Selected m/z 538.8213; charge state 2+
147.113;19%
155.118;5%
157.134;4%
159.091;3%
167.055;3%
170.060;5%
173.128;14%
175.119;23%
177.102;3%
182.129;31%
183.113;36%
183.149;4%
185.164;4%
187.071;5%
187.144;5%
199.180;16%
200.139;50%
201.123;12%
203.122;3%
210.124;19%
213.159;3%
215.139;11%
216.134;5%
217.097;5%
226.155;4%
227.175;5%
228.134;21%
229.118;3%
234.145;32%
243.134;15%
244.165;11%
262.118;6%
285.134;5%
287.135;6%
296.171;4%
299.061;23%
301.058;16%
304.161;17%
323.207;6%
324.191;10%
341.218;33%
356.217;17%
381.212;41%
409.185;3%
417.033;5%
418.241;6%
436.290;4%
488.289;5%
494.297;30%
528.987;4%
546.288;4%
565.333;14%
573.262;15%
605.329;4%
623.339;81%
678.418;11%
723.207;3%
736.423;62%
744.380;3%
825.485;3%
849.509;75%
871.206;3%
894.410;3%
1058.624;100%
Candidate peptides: {"QVLLEIFSK": "very high, 99%"}
Modifications: none | Elemental formula: C51H85N11O14 | Calculated mass: 1075.6277 Da | Precursor mass error: +0.3 ppm | Explained intensity: 59% | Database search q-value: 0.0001 | From protein: DNA-directed RNA polymerase III subunit RPC5 (Polr3e, Q9CZT4) | Organism: Mus musculus | Neutral mass: 1075.628 Da | Order not shown by the fragments: Q1-V2
Annotated peaks:
147.113;19% y1
155.118;5% none
157.134;4% none
159.091;3% none
167.055;3% none
170.060;5% none
173.128;14% none
175.119;23% none
177.102;3% none
182.129;31% none
183.113;36% none
183.149;4% none
185.164;4% VL-CO internal
187.071;5% none
187.144;5% none
199.180;16% LL-CO internal
200.139;50% a2
201.123;12% none
203.122;3% none
210.124;19% b2-H2O
213.159;3% VL internal
215.139;11% LE-CO internal
216.134;5% y2-H2O
217.097;5% none
226.155;4% none
227.175;5% LL internal
228.134;21% b2
229.118;3% none
234.145;32% y2
243.134;15% LE internal
244.165;11% none
262.118;6% none
285.134;5% none
287.135;6% none
296.171;4% none
299.061;23% none
301.058;16% none
304.161;17% none
323.207;6% b3-H2O
324.191;10% b3-NH3
341.218;33% b3
356.217;17% LLE internal
381.212;41% y3
409.185;3% none
417.033;5% none
418.241;6% none
436.290;4% b4-H2O
488.289;5% none
494.297;30% y4
528.987;4% none
546.288;4% none
565.333;14% b5-H2O
573.262;15% none
605.329;4% y5-H2O
623.339;81% y5
678.418;11% b6-H2O
723.207;3% none
736.423;62% y6
744.380;3% none
825.485;3% b7-H2O
849.509;75% y7
871.206;3% none
894.410;3% none
1058.624;100% none

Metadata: The sample analysed here came from Mus musculus. Digestion enzyme: trypsin. Instrument: Q Exactive HF. Fragment m/z values are singly charged equivalents where a charge could be assigned, and as recorded otherwise.